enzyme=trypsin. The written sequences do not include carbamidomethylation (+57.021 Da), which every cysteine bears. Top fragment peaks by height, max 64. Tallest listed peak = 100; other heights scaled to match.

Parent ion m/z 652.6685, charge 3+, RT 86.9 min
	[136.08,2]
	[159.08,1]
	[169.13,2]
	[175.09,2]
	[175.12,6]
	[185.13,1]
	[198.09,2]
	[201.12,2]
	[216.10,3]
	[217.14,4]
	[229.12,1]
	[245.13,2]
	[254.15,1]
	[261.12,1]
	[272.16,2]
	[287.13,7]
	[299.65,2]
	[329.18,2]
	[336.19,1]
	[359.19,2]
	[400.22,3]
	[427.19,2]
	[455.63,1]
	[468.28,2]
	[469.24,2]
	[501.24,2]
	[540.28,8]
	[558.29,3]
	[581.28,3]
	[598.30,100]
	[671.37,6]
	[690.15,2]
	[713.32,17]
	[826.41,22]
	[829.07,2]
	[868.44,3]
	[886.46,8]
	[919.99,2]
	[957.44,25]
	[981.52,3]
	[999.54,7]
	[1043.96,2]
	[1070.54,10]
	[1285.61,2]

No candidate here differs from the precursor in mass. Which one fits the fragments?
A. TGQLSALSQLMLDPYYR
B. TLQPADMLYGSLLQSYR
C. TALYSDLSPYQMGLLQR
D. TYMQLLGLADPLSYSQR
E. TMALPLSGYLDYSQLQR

A

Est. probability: 0.99
Annotated peaks: 175.12 y1 +R; 501.24 y3 +YY; 598.30 y4 +P; 299.65 y4^2; 713.32 y5 +D; 826.41 y6 +L; 957.44 y7 +M; 1070.54 y8 +L; 1285.61 y10 +SQ; 159.08 b2 +TG; 287.13 b3 +Q; 400.22 b4 +L; 558.29 b6 +SA; 671.37 b7 +L; 886.46 b9 +SQ; 999.54 b10 +L; 581.28 y4-NH3; 469.24 b5-H2O; 540.28 b6-H2O; 868.44 b9-H2O; 981.52 b10-H2O; 185.13 int. AL; 198.09 int. SQ-H2O; 201.12 int. LS; 216.10 int. SQ; 217.14 int. LM-CO; 229.12 int. LD; 245.13 int. LM; 254.15 int. LSA-H2O; 261.12 int. PY; 272.16 int. LSA; 329.18 int. QLS; 359.19 int. SALS; 136.08 immonium Y